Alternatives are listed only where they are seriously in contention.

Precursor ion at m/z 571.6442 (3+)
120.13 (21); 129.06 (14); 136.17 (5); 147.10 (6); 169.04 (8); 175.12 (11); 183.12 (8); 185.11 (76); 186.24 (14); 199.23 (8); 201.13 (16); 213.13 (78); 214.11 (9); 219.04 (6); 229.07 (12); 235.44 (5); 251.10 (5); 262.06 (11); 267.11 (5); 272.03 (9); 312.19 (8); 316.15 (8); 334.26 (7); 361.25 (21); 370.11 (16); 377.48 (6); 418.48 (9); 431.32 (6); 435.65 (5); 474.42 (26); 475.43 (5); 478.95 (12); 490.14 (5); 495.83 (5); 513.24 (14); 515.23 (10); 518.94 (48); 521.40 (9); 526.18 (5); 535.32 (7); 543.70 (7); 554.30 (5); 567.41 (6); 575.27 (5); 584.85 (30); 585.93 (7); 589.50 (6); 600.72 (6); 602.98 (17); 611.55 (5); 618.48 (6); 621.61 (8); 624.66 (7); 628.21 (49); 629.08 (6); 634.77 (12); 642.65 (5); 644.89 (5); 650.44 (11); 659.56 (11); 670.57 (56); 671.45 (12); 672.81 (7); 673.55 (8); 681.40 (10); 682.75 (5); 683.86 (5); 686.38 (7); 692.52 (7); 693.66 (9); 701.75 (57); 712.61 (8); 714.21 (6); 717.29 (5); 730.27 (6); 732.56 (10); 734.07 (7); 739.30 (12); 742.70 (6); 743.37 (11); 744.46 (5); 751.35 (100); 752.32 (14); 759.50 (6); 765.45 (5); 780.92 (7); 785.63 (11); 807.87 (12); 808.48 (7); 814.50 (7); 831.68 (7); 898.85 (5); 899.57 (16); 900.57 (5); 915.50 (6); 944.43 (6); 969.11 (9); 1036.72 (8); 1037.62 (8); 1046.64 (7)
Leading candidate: VLVFSMHNDPVIVSR
ID confidence: 99%
Also possible: -
Modified residues: none
Elemental formula: C77H125N21O21S
Theoretical neutral mass: 1711.9080 Da
Share of listed intensity explained: 48%
Bond coverage: 11 of 14
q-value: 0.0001
Measured neutral mass: 1711.911 Da
Residues the ladder does not order: S5-M6, P10-V11, V13-S14
Explained peaks: 120.13 [Imm-F], 175.12 [y1], 185.11 [a2], 213.13 [b2], 361.25 [y3], 474.42 [y4], 475.43 [y4 M+1], 518.94 [y9++], 628.21 [y11++], 670.57 [y6], 671.45 [y6 M+1], 701.75 [y12++], 751.35 [y13++], 785.63 [y7], 807.87 [y14++], 814.50 [b7], 899.57 [y8], 900.57 [y8 M+1], 1036.72 [y9]

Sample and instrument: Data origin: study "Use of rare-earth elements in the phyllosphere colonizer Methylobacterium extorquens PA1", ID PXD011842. The sample under study is from Methylorubrum extorquens PA1. Experimental condition: strain: PA1; material: bacterial cells. The digest was prepared with trypsin. The measurements used Orbitrap Fusion as the mass spectrometer and HCD for fragmentation. Fragment tolerance: 0.5 m/z.